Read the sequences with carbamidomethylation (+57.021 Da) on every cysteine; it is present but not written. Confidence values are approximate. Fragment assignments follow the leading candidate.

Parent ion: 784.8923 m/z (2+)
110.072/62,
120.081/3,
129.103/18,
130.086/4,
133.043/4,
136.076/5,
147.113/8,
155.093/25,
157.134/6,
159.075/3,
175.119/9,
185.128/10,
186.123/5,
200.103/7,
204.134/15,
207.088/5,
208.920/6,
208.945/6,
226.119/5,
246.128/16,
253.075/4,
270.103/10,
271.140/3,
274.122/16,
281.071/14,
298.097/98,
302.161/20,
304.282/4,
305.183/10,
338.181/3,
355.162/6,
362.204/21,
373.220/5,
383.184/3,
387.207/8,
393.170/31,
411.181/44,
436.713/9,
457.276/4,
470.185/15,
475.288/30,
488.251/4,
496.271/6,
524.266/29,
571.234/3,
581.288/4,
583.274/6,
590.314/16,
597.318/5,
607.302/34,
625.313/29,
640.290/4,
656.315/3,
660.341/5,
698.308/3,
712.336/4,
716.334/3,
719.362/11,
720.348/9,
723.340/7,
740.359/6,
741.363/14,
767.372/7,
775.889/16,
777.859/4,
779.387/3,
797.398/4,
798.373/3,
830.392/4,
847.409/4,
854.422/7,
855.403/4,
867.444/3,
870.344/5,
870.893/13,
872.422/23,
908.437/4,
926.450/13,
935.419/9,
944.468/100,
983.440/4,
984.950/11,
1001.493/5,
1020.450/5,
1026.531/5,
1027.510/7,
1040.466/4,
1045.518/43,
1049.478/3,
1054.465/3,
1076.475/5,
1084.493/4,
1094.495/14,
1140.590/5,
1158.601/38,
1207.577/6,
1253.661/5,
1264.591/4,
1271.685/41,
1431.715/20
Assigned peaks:
- y1, 147.113
- y2, 204.134
- y3, 305.183
- y4, 362.204
- y5, 475.288
- y6, 590.314
- y7, 719.362
- y8, 847.409
- y9, 944.468
- y10, 1045.518
- y11, 1158.601
- y12, 1271.685
- y13, 1431.715
- b2, 298.097
- b3, 411.181
- b4, 524.266
- b5, 625.313
- b9, 1094.495
- b10, 1207.577
- b11, 1264.591
- y1-H2O, 129.103
- y1-NH3, 130.086
- y2-H2O, 186.123
- y5-H2O, 457.276
- y8-NH3, 830.392
- y9-H2O, 926.450
- y10-H2O, 1027.510
- y11-H2O, 1140.590
- b3-H2O, 393.170
- b5-H2O, 607.302
- b9-H2O, 1076.475
- a2, 270.103
- a3, 383.184
- a4, 496.271
- a5, 597.318
- p-H2O^2+, 775.889
- int. GT, 159.075
- int. PQ, 226.119
- int. CI-CO, 246.128
- int. CI, 274.122
- int. PQE, 355.162
- int. CIL, 387.207
- int. PQED, 470.185
- int. CILT, 488.251
- int. PQEDL, 583.274
- int. PQEDLG, 640.290
- Imm-H, 110.072
- Imm-C(cam), 133.043
Peptide call: HCILTPQEDLGTGK (99%)
Modified residues: only the fixed ones
Formula: C66H109N19O23S
Monoisotopic mass: 1567.7664 Da
Precursor error: +2.3 ppm
Bonds covered: 13 of 13
Protein's organism: Toxoplasma gondii
Precursor neutral mass: 1567.770 Da
Stretches of unproven order: none

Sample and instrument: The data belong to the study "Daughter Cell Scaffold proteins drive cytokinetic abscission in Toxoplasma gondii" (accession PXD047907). The biological source of the sample is Toxoplasma gondii GT1. Sample details: material: tachyzoites. The protease used was trypsin. Mass spectrometer used: Q Exactive.